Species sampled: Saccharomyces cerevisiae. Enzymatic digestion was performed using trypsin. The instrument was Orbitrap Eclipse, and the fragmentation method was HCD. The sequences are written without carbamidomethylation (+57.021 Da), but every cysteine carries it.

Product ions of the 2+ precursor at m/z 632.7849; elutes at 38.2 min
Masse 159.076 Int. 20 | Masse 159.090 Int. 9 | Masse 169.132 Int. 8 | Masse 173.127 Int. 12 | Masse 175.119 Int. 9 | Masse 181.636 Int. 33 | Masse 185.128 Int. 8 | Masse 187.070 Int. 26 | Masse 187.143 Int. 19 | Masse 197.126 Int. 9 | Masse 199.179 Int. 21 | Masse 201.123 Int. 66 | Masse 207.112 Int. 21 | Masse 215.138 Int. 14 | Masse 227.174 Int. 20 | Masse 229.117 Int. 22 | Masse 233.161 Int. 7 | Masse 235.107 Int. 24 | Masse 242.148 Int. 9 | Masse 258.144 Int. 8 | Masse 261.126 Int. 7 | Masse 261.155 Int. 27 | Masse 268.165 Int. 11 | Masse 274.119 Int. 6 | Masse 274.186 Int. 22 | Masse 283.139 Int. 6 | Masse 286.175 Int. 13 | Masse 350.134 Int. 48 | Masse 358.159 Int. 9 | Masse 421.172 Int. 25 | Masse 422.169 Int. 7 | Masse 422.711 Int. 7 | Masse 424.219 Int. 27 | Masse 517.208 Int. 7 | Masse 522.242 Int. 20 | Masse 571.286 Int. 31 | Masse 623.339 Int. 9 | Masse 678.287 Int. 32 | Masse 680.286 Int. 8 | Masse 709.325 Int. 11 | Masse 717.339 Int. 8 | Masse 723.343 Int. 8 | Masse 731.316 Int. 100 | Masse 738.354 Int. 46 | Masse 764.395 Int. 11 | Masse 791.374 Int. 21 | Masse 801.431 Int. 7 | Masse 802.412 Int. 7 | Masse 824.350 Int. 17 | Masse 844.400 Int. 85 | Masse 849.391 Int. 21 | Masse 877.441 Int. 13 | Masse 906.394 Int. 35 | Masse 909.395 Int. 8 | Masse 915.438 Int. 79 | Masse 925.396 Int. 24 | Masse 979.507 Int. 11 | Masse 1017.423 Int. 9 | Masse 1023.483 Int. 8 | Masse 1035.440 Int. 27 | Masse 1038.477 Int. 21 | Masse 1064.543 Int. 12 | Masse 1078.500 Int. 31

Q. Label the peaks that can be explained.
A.
mz,ion
261.155,y3 +GGK
424.219,y4 +Y
571.286,y5 +F
731.316,y6 +C
844.400,y7 +I
915.438,y8 +A
1078.500,y9 +Y
187.070,b2 +GE
350.134,b3 +Y
421.172,b4 +A
159.076,a2

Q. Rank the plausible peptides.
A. GEYAICFYGGK - 99%

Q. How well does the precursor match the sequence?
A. Against the calculated m/z of 632.7870, the error is -3.3 ppm.